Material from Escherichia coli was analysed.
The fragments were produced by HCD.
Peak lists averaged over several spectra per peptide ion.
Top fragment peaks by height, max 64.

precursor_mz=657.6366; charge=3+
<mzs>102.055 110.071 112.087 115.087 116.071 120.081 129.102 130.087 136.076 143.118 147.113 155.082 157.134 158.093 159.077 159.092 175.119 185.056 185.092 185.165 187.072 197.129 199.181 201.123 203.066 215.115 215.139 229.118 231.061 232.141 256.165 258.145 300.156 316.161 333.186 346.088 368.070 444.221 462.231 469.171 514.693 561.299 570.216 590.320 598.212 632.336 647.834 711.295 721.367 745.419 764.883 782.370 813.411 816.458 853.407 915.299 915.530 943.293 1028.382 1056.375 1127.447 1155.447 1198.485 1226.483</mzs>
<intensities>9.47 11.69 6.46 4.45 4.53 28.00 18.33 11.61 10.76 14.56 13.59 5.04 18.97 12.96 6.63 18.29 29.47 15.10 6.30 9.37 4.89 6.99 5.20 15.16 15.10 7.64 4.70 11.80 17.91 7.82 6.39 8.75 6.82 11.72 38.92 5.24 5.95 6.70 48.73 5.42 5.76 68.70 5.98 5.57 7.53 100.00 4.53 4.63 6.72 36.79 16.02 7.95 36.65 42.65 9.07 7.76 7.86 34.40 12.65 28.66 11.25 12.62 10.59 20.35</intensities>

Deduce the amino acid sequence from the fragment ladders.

Taking the precursor at m/z 657.6366 with its charge of 3+, we get a neutral mass of 1969.888 Da.

The y ladder begins at 19.018 (water plus a proton) and is read from the C-terminus:
y1 175.119: +156.101 = R
y2 232.141: +57.022 = G
y3 333.186: +101.045 = T
y4 462.231: +129.045 = E
y5 561.299: +99.068 = V
y6 632.336: +71.037 = A
y7 745.419: +113.083 = L/I
y8 816.458: +71.039 = A
y9 915.530: +99.072 = V
Intact peptide (MH+) less the final y ion: 1055.37 = a gap that this step does not resolve

b ions, from the N-terminus, starting at a proton (1.007):
b2 231.061: +230.054 = perhaps D + D
b3 346.088: +115.027 = D
b? 943.293: +597.205 = a gap that this step does not resolve
b? 1056.375: +113.082 = L/I
b? 1155.447: +99.072 = V
b? 1226.483: +71.036 = A

Combined: [gap 230.054]D[gap 597.205]LVALAVETGR. These steps give only the mass of each gap. Leu and Ile weigh the same, so both are written L.

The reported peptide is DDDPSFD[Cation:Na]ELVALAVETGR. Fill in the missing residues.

230.054: DD, 230.054 by calculation
597.205: PSFD[Cation:Na]E, 597.205 by calculation
The peptide's calculated mass is 1969.888 Da.

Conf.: 99%
Peak identities:
102.055: E immonium
112.087: R-NH3 immonium
120.081: F immonium
158.093: y1-NH3
159.077: int TG
175.119: y1
185.092: int PS
201.123: int VE-CO
203.066: a2
215.115: y2-NH3
229.118: int VE
231.061: b2
232.141: y2
256.165: int ALA
300.156: int AVE
316.161: y3-NH3
333.186: y3
346.088: b3
444.221: y4-H2O
462.231: y4
469.171: int PSFD[Cation:Na]
561.299: y5
598.212: int PSFD[Cation:Na]E
632.336: y6
647.834: y12^2+
711.295: int PSFD[Cation:Na]EL
721.367: y13^2+
745.419: y7
764.883: y14^2+
813.411: y15^2+
816.458: y8
915.299: a8
915.530: y9
943.293: b8
1028.382: a9
1056.375: b9
1127.447: a10
1155.447: b10
1198.485: a11
1226.483: b11